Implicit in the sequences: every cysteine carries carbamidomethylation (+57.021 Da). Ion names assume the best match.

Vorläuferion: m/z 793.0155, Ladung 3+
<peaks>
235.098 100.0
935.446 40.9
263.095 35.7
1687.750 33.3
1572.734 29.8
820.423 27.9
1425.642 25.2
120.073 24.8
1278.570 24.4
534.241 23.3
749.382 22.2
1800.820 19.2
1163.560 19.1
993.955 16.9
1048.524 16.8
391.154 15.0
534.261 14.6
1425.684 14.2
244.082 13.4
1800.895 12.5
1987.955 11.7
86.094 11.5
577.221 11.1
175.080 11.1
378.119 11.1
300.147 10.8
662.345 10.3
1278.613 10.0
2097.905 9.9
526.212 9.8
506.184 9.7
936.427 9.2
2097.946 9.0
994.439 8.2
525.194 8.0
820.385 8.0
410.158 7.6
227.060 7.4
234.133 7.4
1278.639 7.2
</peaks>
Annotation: y(5) = 534.261; y(6) +K = 662.345; y(7) +S = 749.382; y(8) +A = 820.423; y(9) +D = 935.446; y(10) +L = 1048.524; y(11) +D = 1163.560; y(12) +D = 1278.570; y(13) +F = 1425.642; y(14) +F = 1572.734; y(15) +D = 1687.750; y(16) +L = 1800.820; y(17)²⁺ +A = 936.427; y(18)²⁺ +D = 993.955; b(3) +DFQ = 391.154; b(4) +D = 506.184; b(5) +A = 577.221; y(19)-NH3 = 2097.905; internal DFFD = 525.194; immonium L/I = 86.094
Possible peptides:
  DFQDALDFFDDLDASKGENSK [secure, 99%]
Mods: none
Elemental formula: C103H149N25O40
Theoretical neutral mass: 2376.0394 Da
Mass error: -6.2 ppm
Explained intensity: 52%
Bonds covered: 14 of 20
From protein: DUF262 domain-containing protein (DD776_00050, A0A496JG95)
Location: 140-160
Protein's organism: Helicobacter pylori
Neutral mass: 2376.025 Da

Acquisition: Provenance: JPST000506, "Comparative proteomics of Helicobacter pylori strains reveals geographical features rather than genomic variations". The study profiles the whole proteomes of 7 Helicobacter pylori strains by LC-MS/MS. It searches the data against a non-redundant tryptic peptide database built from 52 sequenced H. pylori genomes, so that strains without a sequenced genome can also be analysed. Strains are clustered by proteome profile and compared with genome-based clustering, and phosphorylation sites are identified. Conditions of this sample: organism: Helicobacter pylori. The digesting enzyme was trypsin.